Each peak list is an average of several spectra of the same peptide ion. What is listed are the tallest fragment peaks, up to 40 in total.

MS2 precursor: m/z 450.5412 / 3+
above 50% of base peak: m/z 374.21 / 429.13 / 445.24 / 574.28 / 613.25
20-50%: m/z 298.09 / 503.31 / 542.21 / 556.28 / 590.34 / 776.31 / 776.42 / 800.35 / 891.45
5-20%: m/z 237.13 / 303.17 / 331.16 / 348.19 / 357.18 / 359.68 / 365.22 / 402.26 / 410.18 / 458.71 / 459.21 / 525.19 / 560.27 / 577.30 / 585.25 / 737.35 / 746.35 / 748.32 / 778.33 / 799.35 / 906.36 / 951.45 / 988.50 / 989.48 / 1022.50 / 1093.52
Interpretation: C[Carbamidomethyl]HMLAYEAAGAR - secure, 99%
Calculated mass: 1348.6016 Da
Bond coverage: 8 of 11
Peak identities: 298.09 b2; 303.17 y3; 357.18 y4-NH3; 374.21 y4; 429.13 b3; 445.24 y5; 542.21 b4; 556.28 y6-H2O; 574.28 y6; 585.25 a5; 613.25 b5; 737.35 y7; 748.32 a6; 776.31 b6

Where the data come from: The specimen is from Zea mays. The fragments were produced by CID.